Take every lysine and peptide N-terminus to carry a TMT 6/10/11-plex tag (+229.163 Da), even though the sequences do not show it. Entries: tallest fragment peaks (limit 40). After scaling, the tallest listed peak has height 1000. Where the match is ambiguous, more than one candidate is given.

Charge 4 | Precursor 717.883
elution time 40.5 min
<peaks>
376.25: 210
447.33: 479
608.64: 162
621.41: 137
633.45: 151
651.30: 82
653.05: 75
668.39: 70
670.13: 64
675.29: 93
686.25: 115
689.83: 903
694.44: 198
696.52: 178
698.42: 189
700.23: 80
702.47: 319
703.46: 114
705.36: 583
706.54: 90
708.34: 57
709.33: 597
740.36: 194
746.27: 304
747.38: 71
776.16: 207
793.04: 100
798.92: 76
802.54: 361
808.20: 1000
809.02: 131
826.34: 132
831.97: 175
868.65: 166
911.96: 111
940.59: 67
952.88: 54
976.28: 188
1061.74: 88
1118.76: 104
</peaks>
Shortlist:
* GQIFRPDNFVFGQSGAGNNWAK - very strong, 99%
Molecular formula: C125[13C]8H196N34[15N]2O35; Theoretical neutral mass: 2867.4873 Da; Bond coverage: 12 of 21
Peaks accounted for: 376.25 (y(1)); 447.33 (y(2)); 633.45 (y(3)); 653.05 (b(9)²⁺); 675.29 (b(4)); 702.47 (b(10)²⁺); 776.16 (b(11)²⁺); 868.65 (b(13)²⁺); 911.96 (b(14)²⁺); 940.59 (b(15)²⁺); 976.28 (b(16)²⁺); 1061.74 (b(18)²⁺); 1118.76 (b(19)²⁺)

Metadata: organism=Homo sapiens. The protease here was trypsin. How were the spectra acquired? On Orbitrap Fusion Lumos, using CID. The fragment scans are low resolution (about ±0.5 m/z).